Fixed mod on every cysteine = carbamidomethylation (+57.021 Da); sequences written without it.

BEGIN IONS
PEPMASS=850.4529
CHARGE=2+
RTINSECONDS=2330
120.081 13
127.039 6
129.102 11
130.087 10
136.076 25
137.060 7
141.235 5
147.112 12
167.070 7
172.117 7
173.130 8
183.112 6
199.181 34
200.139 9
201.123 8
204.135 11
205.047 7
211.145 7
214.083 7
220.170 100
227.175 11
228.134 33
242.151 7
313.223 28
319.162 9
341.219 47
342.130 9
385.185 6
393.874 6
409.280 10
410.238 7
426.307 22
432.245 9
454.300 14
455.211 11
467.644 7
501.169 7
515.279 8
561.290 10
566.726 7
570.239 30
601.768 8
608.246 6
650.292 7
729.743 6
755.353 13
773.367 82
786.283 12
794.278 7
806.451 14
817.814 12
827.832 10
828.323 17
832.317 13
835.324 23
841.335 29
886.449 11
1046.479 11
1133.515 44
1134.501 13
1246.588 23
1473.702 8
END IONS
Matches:
  ILGGILSCIPDELDGK: confident
Formula: C74H126N18O25S
Share of listed intensity explained: 52%
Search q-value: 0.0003
Protein: Karyopherin beta (PF3D7_0524000, Q8I3M5)
Order not fixed by the main ion series: P10-D11
Peak identities: 129.10 -> y1-H2O; 130.09 -> y1-NH3; 147.11 -> y1; 199.18 -> a2; 204.14 -> y2; 227.18 -> b2; 228.13 -> int(LGG); 313.22 -> a4; 319.16 -> y3; 341.22 -> b4; 342.13 -> int(PDE); 426.31 -> a5; 432.25 -> y4; 454.30 -> b5; 455.21 -> int(IPDE); 561.29 -> y5; 570.24 -> int(PDELD); 755.35 -> y7-H2O; 773.37 -> y7; 886.45 -> y8; 1046.48 -> y9; 1133.52 -> y10; 1246.59 -> y11; 1473.70 -> y14

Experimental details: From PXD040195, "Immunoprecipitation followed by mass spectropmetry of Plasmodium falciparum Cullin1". The sample comes from Plasmodium falciparum 3D7. Experimental condition: material: parasite lysate (asexual erythrocytic stages); genotype: GFP-expressing control; treatment: GFP-Trap immunoprecipitation; time: asynchronous culture; medium: RPMI 1640-albumax with human erythrocytes; extract: GFP-Trap eluate, in-gel tryptic digest. The proteins underwent trypsin digestion. Spectra were acquired by HCD fragmentation; the instrument was Q Exactive HF.